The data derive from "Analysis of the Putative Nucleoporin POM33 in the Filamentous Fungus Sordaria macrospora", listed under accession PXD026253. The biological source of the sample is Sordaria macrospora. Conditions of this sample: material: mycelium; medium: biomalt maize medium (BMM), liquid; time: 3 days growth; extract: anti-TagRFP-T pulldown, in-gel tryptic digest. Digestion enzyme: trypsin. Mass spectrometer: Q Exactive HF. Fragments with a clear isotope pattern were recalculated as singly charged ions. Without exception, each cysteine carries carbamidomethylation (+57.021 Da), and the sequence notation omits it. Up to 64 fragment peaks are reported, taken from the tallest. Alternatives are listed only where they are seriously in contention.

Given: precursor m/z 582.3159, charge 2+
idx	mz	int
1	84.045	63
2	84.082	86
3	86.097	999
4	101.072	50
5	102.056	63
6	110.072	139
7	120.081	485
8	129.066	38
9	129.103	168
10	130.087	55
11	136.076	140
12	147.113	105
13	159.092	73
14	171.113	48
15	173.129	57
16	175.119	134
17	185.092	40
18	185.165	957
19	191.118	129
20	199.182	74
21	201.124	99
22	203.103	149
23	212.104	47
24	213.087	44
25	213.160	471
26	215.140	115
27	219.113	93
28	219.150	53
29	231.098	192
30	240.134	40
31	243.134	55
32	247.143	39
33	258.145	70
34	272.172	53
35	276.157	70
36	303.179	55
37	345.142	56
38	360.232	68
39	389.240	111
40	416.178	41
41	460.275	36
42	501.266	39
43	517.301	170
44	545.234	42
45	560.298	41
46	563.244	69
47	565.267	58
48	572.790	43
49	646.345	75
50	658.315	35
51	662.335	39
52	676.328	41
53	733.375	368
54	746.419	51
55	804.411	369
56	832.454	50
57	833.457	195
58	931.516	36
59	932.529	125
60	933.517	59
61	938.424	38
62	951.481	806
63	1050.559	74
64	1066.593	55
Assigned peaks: 84.045: imm E-H2O, 84.082: imm K-NH3, 86.097: imm L/I, 101.072: int. GA-CO, 102.056: imm E, 120.081: imm F, 129.066: int. GA, 129.103: y1-H2O, 130.087: y1-NH3, 147.113: y1, 185.165: a2, 191.118: int. FA-CO, 213.160: b2, 215.140: int. IE-CO, 219.113: int. FA, 219.150: int. VF-CO, 243.134: int. IE, 247.143: int. VF, 258.145: y2-H2O, 276.157: y2, 345.142: int. ASEG, 360.232: b3, 389.240: y3, 460.275: y4, 517.301: y5, 646.345: y6, 733.375: y7, 804.411: y8, 951.481: y9, 1050.559: y10
Match: IVFASEGAIEK (90%)
Modified residues: none
Formula: C53H86N12O17
Calculated monoisotopic mass: 1162.6234 Da
Precursor error: -5.3 ppm
Backbone bonds with an ion: 10 of 10